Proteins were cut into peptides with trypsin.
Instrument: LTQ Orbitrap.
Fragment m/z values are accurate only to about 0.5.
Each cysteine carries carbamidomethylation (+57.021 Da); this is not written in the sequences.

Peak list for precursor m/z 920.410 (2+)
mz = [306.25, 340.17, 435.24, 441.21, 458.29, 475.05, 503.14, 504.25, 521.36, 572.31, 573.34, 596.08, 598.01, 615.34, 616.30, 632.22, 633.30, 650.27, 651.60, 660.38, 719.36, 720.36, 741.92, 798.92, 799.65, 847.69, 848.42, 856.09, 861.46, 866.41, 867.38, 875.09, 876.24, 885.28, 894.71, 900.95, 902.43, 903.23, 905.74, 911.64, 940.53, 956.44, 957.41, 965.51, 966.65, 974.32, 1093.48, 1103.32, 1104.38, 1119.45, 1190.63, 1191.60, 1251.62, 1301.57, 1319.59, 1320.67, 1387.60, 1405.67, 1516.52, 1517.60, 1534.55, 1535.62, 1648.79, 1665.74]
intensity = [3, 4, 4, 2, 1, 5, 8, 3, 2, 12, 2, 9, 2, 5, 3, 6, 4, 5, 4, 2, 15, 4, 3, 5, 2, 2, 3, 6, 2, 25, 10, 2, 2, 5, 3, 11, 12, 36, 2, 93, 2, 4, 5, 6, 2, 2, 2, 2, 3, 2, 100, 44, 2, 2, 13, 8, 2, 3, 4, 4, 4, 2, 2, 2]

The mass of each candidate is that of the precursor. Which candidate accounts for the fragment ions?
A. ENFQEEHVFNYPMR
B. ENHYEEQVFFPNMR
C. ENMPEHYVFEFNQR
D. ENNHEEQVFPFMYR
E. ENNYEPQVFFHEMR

Answer: E
b and y ions matched in the spectrum: 6 for A, 5 for B, 4 for C, 6 for D and 21 for E.

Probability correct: 99%
Explained peaks: 306.25 -> y2; 340.17 -> b3-18; 435.24 -> y3; 503.14 -> b4-18; 572.31 -> y4; 573.34 -> y4 isotope; 596.08 -> y9(2+); 632.22 -> b5-18; 650.27 -> b5; 660.38 -> y10(2+); 719.36 -> y5; 720.36 -> y5 isotope; 741.92 -> y11(2+); 798.92 -> y12(2+); 848.42 -> y6-18; 856.09 -> y13(2+); 866.41 -> y6; 867.38 -> y6 isotope; 911.64 -> precursor-18(2+); 956.44 -> b8-18; 957.41 -> b8-17; 965.51 -> y7; 966.65 -> y7 isotope; 1104.38 -> b9-17; 1190.63 -> y9; 1191.60 -> y9 isotope; 1301.57 -> y10-18; 1319.59 -> y10; 1320.67 -> y10 isotope; 1387.60 -> b11-18; 1405.67 -> b11; 1517.60 -> b12-17; 1534.55 -> b12; 1535.62 -> b12 isotope; 1665.74 -> b13